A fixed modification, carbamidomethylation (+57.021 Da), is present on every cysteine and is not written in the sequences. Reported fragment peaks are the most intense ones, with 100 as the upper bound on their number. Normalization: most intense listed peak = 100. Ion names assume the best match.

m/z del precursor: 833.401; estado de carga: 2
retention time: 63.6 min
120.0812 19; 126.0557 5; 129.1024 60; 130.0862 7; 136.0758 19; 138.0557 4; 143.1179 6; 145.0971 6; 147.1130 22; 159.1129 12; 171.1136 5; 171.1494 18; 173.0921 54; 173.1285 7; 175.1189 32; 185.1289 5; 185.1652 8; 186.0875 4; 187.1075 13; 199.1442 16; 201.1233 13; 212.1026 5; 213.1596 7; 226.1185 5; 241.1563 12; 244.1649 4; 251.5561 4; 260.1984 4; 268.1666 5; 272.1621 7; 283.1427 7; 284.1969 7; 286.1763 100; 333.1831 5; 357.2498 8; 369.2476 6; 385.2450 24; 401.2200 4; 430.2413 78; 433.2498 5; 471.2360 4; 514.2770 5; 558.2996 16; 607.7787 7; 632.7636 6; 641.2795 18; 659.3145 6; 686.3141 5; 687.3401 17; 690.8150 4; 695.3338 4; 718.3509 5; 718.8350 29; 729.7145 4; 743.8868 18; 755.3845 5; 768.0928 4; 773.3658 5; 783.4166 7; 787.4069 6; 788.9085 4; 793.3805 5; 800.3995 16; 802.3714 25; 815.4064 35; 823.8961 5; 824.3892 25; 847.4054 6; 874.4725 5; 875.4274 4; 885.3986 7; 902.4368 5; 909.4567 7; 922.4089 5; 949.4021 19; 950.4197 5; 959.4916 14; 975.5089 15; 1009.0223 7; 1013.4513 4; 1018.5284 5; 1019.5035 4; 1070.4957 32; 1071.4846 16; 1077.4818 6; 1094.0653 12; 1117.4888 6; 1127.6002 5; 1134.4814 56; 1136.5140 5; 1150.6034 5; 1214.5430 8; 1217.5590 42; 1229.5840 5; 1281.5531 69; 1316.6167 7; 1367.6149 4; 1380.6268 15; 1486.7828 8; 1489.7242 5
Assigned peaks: y1 = 175.1189 | y4 = 430.2413 | y5 = 558.2996 | y6 = 687.3401 | y7 = 802.3714 | y8 = 949.4021 | y10 = 1134.4814 | y11 = 1281.5531 | y11++ = 641.2795 | y12 = 1380.6268 | y12++ = 690.8150 | b2 = 173.0921 | b3 = 286.1763 | b4 = 385.2450 | y11-CH4SO = 1217.5590 | y11-NH3++ = 632.7636 | y12-CH4SO = 1316.6167 | b3-H2O = 268.1666 | b8-NH3 = 847.4054 | a2 = 145.0971 | a4 = 357.2498 | prec-H2O++ = 824.3892 | int. AL = 185.1289 | int. LV-CO = 185.1652 | int. GQ = 186.0875 | int. LV = 213.1596 | int. QP = 226.1185 | int. QPG = 283.1427 | int. ALV = 284.1969 | Imm-F = 120.0812
Assignment: TALVFGQM[+15.9949]DEQPGTR
Confidence: secure
Modifications: oxidation on M8; Elemental formula: C70H112N20O25S; Monoisotopic mass: 1664.7828 Da; Backbone bonds with an ion: 10 of 14; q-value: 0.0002; Precursor neutral mass: 1664.787 Da; Residues the ladder does not order: T1-A2, G6-Q7, P12-T14

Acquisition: Proteolysis was carried out with trypsin.